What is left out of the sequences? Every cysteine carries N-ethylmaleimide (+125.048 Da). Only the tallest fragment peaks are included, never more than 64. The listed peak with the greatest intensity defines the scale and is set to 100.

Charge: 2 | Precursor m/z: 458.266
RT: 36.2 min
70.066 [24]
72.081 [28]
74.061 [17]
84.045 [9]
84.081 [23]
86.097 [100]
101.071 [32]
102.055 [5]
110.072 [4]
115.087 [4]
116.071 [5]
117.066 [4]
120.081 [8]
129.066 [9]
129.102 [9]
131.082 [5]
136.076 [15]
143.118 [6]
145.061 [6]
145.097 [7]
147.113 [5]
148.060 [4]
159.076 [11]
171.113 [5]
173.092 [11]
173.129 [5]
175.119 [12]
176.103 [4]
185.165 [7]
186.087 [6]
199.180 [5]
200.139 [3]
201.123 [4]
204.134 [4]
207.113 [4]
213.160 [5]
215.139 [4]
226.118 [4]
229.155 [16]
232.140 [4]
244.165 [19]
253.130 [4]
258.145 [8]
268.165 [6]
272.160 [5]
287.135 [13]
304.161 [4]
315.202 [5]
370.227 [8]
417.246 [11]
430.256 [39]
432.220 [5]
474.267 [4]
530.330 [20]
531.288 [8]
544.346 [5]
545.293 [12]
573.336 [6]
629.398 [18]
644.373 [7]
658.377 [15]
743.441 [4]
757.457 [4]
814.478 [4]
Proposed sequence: TGQVILER
Estimated confidence: almost certain, 99%
Next best: n/a
Modifications: none
Chemical formula: C39H70N12O13
Theoretical neutral mass: 914.5185 Da
Explained intensity: 45%
Cleavages seen: 7 of 7
Neutral mass: 914.517 Da
Ion assignments:
70.066 [24] ?
72.081 [28] imm V
74.061 [17] a1
84.045 [9] imm E-H2O
84.081 [23] ?
86.097 [100] imm L/I
101.071 [32] imm Q
102.055 [5] imm E
110.072 [4] ?
115.087 [4] ?
116.071 [5] ?
117.066 [4] ?
120.081 [8] ?
129.066 [9] ?
129.102 [9] ?
131.082 [5] a2
136.076 [15] ?
143.118 [6] ?
145.061 [6] ?
145.097 [7] ?
147.113 [5] ?
148.060 [4] ?
159.076 [11] b2
171.113 [5] ?
173.092 [11] ?
173.129 [5] ?
175.119 [12] y1
176.103 [4] ?
185.165 [7] ?
186.087 [6] ?
199.180 [5] ?
200.139 [3] ?
201.123 [4] ?
204.134 [4] ?
207.113 [4] ?
213.160 [5] ?
215.139 [4] ?
226.118 [4] ?
229.155 [16] ?
232.140 [4] ?
244.165 [19] ?
253.130 [4] ?
258.145 [8] ?
268.165 [6] ?
272.160 [5] ?
287.135 [13] b3
304.161 [4] y2
315.202 [5] y5++
370.227 [8] y6-H2O++
417.246 [11] y3
430.256 [39] ?
432.220 [5] ?
474.267 [4] ?
530.330 [20] y4
531.288 [8] ?
544.346 [5] ?
545.293 [12] ?
573.336 [6] ?
629.398 [18] y5
644.373 [7] ?
658.377 [15] ?
743.441 [4] ?
757.457 [4] y6
814.478 [4] y7

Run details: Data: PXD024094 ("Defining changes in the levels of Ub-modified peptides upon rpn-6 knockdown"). The sample was sourced from Caenorhabditis elegans. Conditions of this sample: material: whole worms; genotype: wild type; time: day 5 of adulthood; extract: diGly (K-ε-GG) peptide enrichment; treatment: vector RNAi (control). Enzymatic digestion was performed using trypsin. Measured on Q Exactive HF (HCD).